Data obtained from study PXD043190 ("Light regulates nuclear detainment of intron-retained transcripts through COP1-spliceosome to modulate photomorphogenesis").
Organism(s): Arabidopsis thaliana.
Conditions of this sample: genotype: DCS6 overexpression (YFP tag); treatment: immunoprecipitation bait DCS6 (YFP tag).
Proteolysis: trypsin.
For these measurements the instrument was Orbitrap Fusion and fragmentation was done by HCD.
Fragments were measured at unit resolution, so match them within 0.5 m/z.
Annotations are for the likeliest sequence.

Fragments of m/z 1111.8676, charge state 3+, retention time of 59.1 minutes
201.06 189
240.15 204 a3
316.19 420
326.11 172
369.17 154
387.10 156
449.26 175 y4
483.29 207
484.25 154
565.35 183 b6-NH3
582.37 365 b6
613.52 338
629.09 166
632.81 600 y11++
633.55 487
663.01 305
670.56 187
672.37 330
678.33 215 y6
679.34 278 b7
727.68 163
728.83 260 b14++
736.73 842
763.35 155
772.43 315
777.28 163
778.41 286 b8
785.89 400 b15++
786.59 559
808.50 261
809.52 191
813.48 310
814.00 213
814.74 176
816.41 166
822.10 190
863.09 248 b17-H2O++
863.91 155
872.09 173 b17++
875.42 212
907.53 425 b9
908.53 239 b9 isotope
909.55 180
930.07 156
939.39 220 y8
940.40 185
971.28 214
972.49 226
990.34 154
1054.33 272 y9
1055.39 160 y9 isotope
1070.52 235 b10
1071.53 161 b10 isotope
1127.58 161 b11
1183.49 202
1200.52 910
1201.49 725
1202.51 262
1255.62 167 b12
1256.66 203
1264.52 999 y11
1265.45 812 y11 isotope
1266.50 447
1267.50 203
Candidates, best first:
- VPAASRPVEYGQSLDATVDIPLDNM(+15.99)NDSSQK, 99%
PTMs: oxidation on M25; Molecular formula: C140H225N39O53S; Precursor error: -0.6 ppm; Precursor neutral mass: 3332.581 Da; Residues the ladder does not order: V1-R6, S13-L14, A16-T17, V18-I20, P21-L22, N24-M25, N26-D27, S28-K31